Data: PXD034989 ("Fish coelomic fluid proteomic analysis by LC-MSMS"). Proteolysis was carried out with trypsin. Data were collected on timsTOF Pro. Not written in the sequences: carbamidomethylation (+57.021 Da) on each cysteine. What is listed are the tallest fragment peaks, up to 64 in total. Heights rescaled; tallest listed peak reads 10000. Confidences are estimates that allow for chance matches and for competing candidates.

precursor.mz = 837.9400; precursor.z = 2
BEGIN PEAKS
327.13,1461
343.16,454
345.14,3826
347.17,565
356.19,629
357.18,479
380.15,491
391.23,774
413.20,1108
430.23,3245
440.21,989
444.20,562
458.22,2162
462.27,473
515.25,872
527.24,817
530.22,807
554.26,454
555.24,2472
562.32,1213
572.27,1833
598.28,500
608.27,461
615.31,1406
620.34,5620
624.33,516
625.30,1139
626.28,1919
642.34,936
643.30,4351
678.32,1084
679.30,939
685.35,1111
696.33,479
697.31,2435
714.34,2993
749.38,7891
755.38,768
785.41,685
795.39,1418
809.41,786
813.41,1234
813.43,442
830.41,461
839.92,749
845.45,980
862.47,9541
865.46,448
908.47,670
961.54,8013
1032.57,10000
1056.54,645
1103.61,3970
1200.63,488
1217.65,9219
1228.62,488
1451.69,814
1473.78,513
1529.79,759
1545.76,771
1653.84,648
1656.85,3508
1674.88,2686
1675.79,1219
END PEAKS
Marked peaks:
1032.57,y10
862.47,y8
1217.65,y12
961.54,y9
749.38,y7
620.34,y6
643.30,b7
1103.61,y11
345.14,b4
430.23,a5
714.34,b8
555.24,b6-NH3
697.31,b8-NH3
458.22,b5
626.28,b7-NH3
572.27,b6
327.13,b4-H2O
795.39,b9-H2O
615.31,a7
813.41,b9
625.30,b7-H2O
440.21,b5-H2O
391.23,y3
1529.79,y15-NH3
785.41,a9
356.19,int(NAAV)
444.20,int(TDIN)
1200.63,y12-NH3
696.33,b8-H2O
462.27,y4
Leading candidate: GATDINAAVLEGTAMLK (confident)
Theoretical neutral mass: 1673.8658 Da
Mass error: -0.2 ppm
Backbone bonds with an ion: 10 of 16
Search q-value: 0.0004
Order taken from the database: G1-D4, G12-T13, M15-K17